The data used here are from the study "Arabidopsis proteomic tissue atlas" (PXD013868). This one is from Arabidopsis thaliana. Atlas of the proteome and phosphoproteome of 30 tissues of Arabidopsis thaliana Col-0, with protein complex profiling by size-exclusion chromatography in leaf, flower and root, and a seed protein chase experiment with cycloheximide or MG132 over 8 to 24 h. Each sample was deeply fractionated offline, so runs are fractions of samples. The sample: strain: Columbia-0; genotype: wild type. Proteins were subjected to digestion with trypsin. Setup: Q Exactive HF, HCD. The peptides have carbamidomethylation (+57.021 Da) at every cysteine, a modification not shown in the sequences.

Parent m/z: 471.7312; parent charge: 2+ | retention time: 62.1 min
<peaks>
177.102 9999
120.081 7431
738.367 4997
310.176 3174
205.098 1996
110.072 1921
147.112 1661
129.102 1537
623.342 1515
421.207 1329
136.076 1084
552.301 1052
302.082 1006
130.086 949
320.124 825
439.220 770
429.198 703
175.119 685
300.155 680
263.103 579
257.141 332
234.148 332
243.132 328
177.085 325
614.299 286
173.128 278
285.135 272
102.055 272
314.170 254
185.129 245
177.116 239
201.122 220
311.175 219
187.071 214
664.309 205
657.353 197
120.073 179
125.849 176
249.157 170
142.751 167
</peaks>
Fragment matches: 102.055 (E immonium), 120.081 (F immonium), 129.102 (y1-H2O), 130.086 (y1-NH3), 136.076 (Y immonium), 147.112 (y1), 177.102 (a2), 185.129 (internal-AL), 187.071 (internal-DA), 205.098 (b2), 243.132 (internal-LE), 263.103 (internal-FD), 300.155 (internal-DAL), 310.176 (y2), 314.170 (internal-ALE), 320.124 (b3), 421.207 (y3-H2O), 429.198 (internal-DALE), 439.220 (y3), 552.301 (y4), 623.342 (y5), 738.367 (y6)
Candidate: GFDALEYK
How sure: almost certain
Modifications: none | Chemical formula: C44H63N9O14 | Calculated mass: 941.4494 Da | Intensity explained: 85% | Bond coverage: 6 of 7 | Precursor neutral mass: 941.448 Da